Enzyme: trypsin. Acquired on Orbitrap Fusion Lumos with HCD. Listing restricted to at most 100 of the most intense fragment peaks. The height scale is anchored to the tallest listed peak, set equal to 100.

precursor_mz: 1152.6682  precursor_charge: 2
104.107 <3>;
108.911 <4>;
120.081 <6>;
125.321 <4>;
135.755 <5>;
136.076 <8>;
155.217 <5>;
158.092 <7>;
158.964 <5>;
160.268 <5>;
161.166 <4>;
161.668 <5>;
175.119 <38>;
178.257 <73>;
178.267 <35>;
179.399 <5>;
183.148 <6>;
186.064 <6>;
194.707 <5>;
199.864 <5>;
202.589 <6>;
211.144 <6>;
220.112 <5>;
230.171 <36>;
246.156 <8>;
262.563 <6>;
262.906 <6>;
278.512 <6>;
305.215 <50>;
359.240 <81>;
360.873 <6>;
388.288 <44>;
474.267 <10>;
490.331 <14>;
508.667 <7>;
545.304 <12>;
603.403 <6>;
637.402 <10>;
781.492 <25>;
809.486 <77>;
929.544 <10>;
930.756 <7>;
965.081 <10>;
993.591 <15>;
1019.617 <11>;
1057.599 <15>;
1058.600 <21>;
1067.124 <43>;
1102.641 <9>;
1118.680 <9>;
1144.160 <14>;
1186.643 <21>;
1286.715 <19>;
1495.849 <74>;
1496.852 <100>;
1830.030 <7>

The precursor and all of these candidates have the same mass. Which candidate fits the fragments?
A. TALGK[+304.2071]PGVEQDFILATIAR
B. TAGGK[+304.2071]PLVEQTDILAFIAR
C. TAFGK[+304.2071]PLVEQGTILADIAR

Candidate C. In terms of matched b and y ions, the counts are 3 for A, 3 for B and 12 for C.

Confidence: confident, 99%
Annotation: 120.08 = F immonium, 158.09 = y1-NH3, 175.12 = y1, 246.16 = y2, 305.22 = intact tag, 359.24 = y3, 474.27 = y4, 545.30 = y5, 637.40 = int(FGK[+304.2071]), 781.49 = a5, 809.49 = b5, 929.54 = y9, 1019.62 = b7, 1057.60 = y10, 1118.68 = b8, 1144.16 = parent-NH3(2+), 1186.64 = y11, 1495.85 = y14, 1496.85 = y14 iso1